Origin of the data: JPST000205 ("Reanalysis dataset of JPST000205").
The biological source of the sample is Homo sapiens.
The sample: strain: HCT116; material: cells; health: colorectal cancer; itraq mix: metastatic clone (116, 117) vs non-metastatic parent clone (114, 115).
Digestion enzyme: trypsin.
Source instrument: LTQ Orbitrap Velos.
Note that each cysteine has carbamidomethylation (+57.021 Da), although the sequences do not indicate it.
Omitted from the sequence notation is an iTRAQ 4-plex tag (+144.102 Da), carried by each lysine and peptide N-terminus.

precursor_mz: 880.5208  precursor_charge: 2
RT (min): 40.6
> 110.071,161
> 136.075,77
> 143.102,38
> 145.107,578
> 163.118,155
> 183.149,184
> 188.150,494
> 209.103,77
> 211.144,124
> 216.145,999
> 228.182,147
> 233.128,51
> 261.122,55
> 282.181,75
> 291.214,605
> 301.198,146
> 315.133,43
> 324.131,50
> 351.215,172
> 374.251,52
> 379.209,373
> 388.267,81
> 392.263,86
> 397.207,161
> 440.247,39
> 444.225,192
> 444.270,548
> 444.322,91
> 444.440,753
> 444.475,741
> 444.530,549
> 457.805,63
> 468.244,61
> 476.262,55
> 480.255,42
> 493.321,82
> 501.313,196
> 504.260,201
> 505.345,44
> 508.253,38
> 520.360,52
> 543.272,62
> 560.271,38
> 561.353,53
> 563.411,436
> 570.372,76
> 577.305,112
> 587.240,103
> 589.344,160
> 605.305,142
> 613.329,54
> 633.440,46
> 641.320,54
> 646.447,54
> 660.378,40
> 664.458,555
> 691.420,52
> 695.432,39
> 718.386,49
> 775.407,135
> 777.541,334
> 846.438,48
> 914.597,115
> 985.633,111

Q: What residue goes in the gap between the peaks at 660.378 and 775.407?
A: The spacing of 115.029 matches aspartate (D), whose residue mass is 115.027.

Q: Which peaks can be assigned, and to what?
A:
y1	291.214
y2	563.411
y3	664.458
y4	777.541
y5	914.597
y6	985.633
y6++	493.321
y10++	691.420
b1	216.145
b2	379.209
b3	476.262
b4	589.344
b5	660.378
b6	775.407
b7	846.438
y3-H2O	646.447
a1	188.150
a2	351.215
a4	561.353
internal PL-CO	183.149
internal AH	209.103
internal PL	211.144
internal YP-CO	233.128
internal YP	261.122
internal PLA	282.181
internal DAH	324.131
internal TK	374.251
internal PLAD	397.207
internal PLADA	468.244
internal PLADAH	605.305
imm(H)	110.071
imm(Y)	136.075
tag ion	145.107

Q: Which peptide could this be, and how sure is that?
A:
1) AYPLADAHLTKK (confidence 99%)

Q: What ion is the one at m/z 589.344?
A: It is b4 at m/z 589.344: the first 4 residues (AYPL), charge 1+.

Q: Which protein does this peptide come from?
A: NHP2-like protein 1 (SNU13, P55769), residues 10 to 21.